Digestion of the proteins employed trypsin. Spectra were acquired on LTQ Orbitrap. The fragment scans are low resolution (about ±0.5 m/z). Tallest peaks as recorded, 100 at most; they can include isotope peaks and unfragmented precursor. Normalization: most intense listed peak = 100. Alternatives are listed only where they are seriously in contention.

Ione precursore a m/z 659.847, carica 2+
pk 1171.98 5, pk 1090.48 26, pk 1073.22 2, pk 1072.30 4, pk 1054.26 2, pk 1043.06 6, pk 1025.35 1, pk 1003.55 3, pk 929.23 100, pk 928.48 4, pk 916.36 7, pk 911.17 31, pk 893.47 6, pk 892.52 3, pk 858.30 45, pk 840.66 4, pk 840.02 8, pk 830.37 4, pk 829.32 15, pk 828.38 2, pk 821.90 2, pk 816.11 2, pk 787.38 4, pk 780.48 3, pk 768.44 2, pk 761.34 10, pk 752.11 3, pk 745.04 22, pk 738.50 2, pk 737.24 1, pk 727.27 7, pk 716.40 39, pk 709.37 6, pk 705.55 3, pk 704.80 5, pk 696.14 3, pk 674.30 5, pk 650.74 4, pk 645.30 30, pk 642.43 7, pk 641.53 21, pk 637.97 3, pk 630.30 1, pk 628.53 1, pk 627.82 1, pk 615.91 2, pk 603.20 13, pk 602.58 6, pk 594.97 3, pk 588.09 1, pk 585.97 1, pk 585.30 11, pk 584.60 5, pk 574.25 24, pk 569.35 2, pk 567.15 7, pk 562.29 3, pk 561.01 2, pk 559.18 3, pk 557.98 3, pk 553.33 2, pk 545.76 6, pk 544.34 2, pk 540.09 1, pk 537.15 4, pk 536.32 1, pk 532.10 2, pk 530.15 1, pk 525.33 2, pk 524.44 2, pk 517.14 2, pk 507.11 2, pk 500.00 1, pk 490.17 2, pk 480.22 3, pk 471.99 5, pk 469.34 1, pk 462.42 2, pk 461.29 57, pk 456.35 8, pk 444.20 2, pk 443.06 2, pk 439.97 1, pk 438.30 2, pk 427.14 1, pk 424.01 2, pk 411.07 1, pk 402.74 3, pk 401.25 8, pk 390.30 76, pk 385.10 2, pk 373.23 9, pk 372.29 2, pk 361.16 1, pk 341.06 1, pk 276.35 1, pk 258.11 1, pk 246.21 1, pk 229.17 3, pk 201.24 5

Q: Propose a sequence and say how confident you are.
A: DISSSIAAIANEK
Est. probability: 99%

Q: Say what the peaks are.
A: 390.30 y3, 461.29 y4, 574.25 y5, 645.30 y6, 716.40 y7, 829.32 y8, 916.36 y9, 1003.55 y10, 1090.48 y11, 229.17 b2, 490.17 b5, 603.20 b6, 674.30 b7, 745.04 b8, 858.30 b9, 929.23 b10, 373.23 y3-NH3, 443.06 y4-H2O, 444.20 y4-NH3, 385.10 b4-H2O, 471.99 b5-H2O, 585.30 b6-H2O, 727.27 b8-H2O, 462.42 y4 M+1

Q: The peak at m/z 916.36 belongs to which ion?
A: m/z 916.36 is assigned as y9, that is, the last 9 residues (SIAAIANEK), charge 1+.